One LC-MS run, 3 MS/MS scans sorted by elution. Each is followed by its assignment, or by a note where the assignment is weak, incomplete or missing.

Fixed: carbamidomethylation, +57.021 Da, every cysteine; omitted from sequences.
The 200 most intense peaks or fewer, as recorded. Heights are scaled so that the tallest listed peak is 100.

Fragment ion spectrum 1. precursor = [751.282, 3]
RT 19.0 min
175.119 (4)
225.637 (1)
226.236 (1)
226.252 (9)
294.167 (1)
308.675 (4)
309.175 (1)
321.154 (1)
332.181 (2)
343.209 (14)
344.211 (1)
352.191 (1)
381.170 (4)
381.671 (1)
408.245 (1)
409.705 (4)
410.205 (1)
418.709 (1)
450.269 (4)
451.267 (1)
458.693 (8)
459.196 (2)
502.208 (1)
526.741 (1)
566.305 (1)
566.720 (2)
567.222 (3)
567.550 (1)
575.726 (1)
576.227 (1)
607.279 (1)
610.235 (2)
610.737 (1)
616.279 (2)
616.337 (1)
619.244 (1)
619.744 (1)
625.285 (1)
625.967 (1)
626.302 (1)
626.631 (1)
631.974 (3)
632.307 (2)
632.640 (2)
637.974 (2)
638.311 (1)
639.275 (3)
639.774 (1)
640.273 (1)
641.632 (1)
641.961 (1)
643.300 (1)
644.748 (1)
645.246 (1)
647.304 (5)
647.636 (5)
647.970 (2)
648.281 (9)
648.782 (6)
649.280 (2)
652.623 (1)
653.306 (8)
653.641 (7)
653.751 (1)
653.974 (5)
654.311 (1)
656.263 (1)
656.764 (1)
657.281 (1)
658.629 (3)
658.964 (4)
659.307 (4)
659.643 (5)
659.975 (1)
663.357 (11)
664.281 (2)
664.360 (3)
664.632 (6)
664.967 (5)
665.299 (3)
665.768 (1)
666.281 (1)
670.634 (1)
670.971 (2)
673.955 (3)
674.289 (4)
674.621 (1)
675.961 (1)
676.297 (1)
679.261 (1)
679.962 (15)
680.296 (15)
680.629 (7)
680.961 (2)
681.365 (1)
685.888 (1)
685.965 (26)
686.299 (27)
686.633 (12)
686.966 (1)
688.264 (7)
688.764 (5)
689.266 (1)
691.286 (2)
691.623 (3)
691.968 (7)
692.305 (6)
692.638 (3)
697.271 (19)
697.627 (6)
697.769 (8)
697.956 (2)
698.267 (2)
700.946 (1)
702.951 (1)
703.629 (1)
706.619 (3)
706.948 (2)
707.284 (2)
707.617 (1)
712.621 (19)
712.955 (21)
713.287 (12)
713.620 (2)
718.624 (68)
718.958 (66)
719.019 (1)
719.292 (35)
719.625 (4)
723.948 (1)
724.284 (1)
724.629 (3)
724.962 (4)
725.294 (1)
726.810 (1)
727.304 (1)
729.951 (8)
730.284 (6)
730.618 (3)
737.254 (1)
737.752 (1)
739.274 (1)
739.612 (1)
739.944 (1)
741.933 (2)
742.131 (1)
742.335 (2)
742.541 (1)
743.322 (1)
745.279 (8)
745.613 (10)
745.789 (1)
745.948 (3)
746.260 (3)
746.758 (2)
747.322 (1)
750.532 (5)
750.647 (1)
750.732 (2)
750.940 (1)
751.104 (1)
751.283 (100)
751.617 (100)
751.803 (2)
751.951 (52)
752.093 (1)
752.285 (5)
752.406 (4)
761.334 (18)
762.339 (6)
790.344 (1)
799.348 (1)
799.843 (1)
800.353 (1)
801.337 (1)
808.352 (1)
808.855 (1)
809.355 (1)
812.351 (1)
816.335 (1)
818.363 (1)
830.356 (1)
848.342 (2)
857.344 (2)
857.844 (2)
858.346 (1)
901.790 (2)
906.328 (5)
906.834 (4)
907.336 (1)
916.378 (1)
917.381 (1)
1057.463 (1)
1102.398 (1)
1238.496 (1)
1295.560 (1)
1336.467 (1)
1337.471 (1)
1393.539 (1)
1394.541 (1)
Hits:
* HRRPS(ph)SDSM(ox)SSS(ph)PPGS(ph)PAR | about even
* HRRPS(ph)SDSM(ox)S(ph)SSPPGS(ph)PAR | less likely
* HRRPS(ph)SDSM(ox)SS(ph)SPPGS(ph)PAR | less likely
Same sequence; the site is what is uncertain.
Annotated peaks, assuming the first: y1 (175.119); b3^2 (225.637); b2 (294.167); b5-H3PO4^2 (308.675); b5-H3PO4^2+i (309.175); y7-H3PO4^2 (332.181); y3 (343.209); y3+i (344.211); b6-H3PO4^2 (352.191); y7^2 (381.170); y7^2+i (381.671); b7-H3PO4^2 (409.705); b7-H3PO4^2+i (410.205); b3 (450.269); b7^2 (458.693); b7^2+i (459.196); b8^2 (502.208); b9-H3PO4^2 (526.741); y6-H3PO4 (566.305); b9-H2O^2 (566.720); b9^2 (575.726); b9^2+i (576.227); b10-H2O^2 (610.235); b10-H2O^2+i (610.737); b5-H3PO4 (616.337); b10^2 (619.244); y12-H3PO4^2 (619.744); b11-H2O^2 (653.751); y7-H3PO4 (663.357); y6 (664.281); y7-H3PO4+i (664.360); b12-H3PO4^2 (697.271); b12-H3PO4^2+i (697.769); b12-H3PO4^2+2i (698.267); p-H3PO4^3 (718.624); p-H3PO4^3+i (718.958); p-H3PO4^3+2i (719.292); p-H3PO4^3+3i (719.625); p-CH4SO^3 (729.951); p-CH4SO^3+i (730.284); p-CH4SO^3+2i (730.618); b12-H2O^2 (737.254); b12-H2O^2+i (737.752); y7-H2O (743.322); p-H2O^3 (745.279); p-H2O^3+i (745.613); p-H2O^3+2i (745.948); b12^2 (746.260); b12^2+i (746.758); p^3 (751.283); p^3+i (751.617); p^3+2i (751.951); p^3+3i (752.285); y7 (761.334); y7+i (762.339); y8-H3PO4 (830.356); y16^2 (901.790); b16-H3PO4^2 (906.328); b16-H3PO4^2+i (906.834); b16-H3PO4^2+2i (907.336); b7 (916.378); b7+i (917.381); y10 (1102.398); y12-H3PO4 (1238.496); y12 (1336.467); y12+i (1337.471); b12-H3PO4 (1393.539); b12-H3PO4+i (1394.541)

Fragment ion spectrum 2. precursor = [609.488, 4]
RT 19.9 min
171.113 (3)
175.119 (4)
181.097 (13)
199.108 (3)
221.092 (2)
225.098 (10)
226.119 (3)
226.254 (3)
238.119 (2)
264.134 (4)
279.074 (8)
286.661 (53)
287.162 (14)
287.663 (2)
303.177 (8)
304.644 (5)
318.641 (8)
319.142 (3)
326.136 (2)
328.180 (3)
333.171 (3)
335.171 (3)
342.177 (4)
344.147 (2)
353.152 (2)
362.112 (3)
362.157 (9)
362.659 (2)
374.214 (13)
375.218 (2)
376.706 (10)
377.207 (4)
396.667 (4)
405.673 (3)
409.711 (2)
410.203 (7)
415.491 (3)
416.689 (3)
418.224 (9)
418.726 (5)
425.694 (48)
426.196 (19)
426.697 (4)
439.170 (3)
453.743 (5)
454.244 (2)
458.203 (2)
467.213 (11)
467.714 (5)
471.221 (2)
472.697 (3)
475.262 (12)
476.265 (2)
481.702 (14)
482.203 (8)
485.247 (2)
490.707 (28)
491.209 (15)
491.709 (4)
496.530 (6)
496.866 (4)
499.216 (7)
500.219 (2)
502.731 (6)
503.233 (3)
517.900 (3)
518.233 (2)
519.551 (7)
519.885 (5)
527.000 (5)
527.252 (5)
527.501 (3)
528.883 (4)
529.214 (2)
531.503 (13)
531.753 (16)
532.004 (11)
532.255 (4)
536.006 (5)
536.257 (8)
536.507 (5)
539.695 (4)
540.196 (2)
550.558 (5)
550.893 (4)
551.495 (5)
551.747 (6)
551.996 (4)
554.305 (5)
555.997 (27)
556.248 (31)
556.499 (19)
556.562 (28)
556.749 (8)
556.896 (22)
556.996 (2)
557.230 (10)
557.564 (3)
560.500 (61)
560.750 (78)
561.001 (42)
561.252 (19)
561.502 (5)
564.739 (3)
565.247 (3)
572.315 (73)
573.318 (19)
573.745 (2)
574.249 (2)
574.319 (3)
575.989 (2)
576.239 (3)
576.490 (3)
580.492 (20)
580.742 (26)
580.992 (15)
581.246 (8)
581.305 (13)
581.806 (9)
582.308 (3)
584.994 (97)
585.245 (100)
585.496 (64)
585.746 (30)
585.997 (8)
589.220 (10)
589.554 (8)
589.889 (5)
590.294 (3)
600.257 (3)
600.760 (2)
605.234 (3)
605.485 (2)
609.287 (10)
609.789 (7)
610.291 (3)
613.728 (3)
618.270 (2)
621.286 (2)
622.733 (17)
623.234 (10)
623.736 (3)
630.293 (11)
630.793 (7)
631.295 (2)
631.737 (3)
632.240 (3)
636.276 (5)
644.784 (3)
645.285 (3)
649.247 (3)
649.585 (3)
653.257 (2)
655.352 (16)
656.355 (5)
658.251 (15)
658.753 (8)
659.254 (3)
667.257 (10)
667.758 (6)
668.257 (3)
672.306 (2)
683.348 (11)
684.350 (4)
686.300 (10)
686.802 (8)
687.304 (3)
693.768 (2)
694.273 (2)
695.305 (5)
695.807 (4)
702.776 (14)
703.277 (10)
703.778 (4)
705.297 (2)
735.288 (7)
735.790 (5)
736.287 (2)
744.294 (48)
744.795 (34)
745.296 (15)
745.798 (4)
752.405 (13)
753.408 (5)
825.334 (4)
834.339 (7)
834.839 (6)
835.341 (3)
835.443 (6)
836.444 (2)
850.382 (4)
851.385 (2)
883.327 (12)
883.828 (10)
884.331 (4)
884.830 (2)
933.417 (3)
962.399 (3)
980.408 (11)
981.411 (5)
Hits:
* HSHHHS(ph)SSTPSAAT(ph)PT(ph)PTAGAR | about even
* HSHHHSS(ph)STPSAAT(ph)PT(ph)PTAGAR | less likely
* HSHHHSSST(ph)PSAAT(ph)PT(ph)PTAGAR | less likely
* HSHHHSSS(ph)TPSAAT(ph)PT(ph)PTAGAR | less likely
Same sequence; the site is what is uncertain.
Annotated peaks, assuming the first: internal TP-CO (171.113); y1 (175.119); internal TP-H2O (181.097); internal TP (199.108); b2 (225.098); internal T(ph)P (279.074); y6^2 (286.661); y6^2+i (287.162); y6^2+2i (287.663); y3 (303.177); b5^2 (318.641); b5^2+i (319.142); y7-H3PO4^2 (328.180); b3-H2O (344.147); b6-H3PO4^2 (353.152); b3 (362.157); y4 (374.214); y4+i (375.218); y8-H3PO4^2 (376.706); y8-H3PO4^2+i (377.207); b7-H3PO4^2 (396.667); y8-H2O^2 (416.689); y8^2 (425.694); y8^2+i (426.196); y8^2+2i (426.697); y9-H3PO4^2 (467.213); y9-H3PO4^2+i (467.714); a4 (471.221); y5 (475.262); y5+i (476.265); b9-H3PO4^2 (490.707); b9-H3PO4^2+i (491.209); b9-H3PO4^2+2i (491.709); b4 (499.216); b4+i (500.219); y10-H3PO4^2 (502.731); y10-H3PO4^2+i (503.233); b9^2 (539.695); b9^2+i (540.196); y6-H2O (554.305); y6 (572.315); y6+i (573.318); y6+2i (574.319); p-H3PO4^4 (584.994); p-H3PO4^4+i (585.245); p-H3PO4^4+2i (585.496); p-H3PO4^4+3i (585.746); p-NH3^4 (605.234); p-NH3^4+i (605.485); b5-H2O (618.270); b11-H2O^2 (622.733); b11-H2O^2+i (623.234); b11-H2O^2+2i (623.736); y13-H3PO4^2 (630.293); y13-H3PO4^2+i (630.793); y13-H3PO4^2+2i (631.295); b11^2 (631.737); b11^2+i (632.240); b5 (636.276); y7-H3PO4 (655.352); y7-H3PO4+i (656.355); b12-H2O^2 (658.251); b12-H2O^2+i (658.753); b12-H2O^2+2i (659.254); b12^2 (667.257); b12^2+i (667.758); b12^2+2i (668.257); b13-H2O^2 (693.768); b13-H2O^2+i (694.273); b13^2 (702.776); b13^2+i (703.277); b13^2+2i (703.778); b6-H3PO4 (705.297); b14-H3PO4^2 (744.294); b14-H3PO4^2+i (744.795); b14-H3PO4^2+2i (745.296); b14-H3PO4^2+3i (745.798); y8-H3PO4 (752.405); y8-H3PO4+i (753.408); y8 (850.382); y8+i (851.385); b16-H3PO4^2 (883.327); b16-H3PO4^2+i (883.828); b16-H3PO4^2+2i (884.331); b16-H3PO4^2+3i (884.830); y9-H3PO4 (933.417); b9-H3PO4 (980.408); b9-H3PO4+i (981.411)

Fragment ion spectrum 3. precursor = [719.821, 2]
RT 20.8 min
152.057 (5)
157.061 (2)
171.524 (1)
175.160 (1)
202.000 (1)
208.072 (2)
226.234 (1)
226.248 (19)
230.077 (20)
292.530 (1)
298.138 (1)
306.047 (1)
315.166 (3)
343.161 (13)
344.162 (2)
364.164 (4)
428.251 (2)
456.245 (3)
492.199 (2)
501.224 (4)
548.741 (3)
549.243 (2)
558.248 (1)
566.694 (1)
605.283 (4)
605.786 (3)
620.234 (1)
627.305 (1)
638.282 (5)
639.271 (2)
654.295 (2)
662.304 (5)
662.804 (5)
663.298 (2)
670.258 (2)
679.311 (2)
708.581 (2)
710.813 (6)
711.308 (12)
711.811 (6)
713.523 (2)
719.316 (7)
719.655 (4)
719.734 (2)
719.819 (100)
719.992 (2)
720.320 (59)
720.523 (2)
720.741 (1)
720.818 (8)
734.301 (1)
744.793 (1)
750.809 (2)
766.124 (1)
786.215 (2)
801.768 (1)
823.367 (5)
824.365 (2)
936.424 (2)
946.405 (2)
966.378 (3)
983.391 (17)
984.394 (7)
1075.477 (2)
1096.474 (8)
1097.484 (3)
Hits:
* N(deam)NLICGQHHCGK | highly likely
* NN(deam)LICGQHHCGK | less likely
Same sequence; the site is what is uncertain.
Formula: C57H91N21O19S2
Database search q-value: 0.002
Annotated peaks, assuming the first: b2 (230.077); a3 (315.166); b3 (343.161); b3+i (344.162); y3 (364.164); a4 (428.251); b4 (456.245); y8^2 (492.199); y4 (501.224); y9^2 (548.741); y9^2+i (549.243); y10^2 (605.283); y10^2+i (605.786); y5 (638.282); y11^2 (662.304); y11^2+i (662.804); p-H2O^2 (710.813); p-NH3^2 (711.308); p-NH3^2+i (711.811); p^2 (719.819); p^2+i (720.320); p^2+2i (720.818); y7 (823.367); y7+i (824.365); y8 (983.391); y8+i (984.394); b9 (1075.477); y9 (1096.474); y9+i (1097.484)

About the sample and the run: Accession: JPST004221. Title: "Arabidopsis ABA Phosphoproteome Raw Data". The material is from Arabidopsis thaliana. Sample conditions: strain: Col-0; genotype: wild type; material: shoot; treatment: abscisic acid (ABA); dose: 50 µM; time: 90 min; extract: phosphopeptide enrichment (HAMMOC). The peptides result from digestion with trypsin. Instrument: Q Exactive (fragmentation by HCD).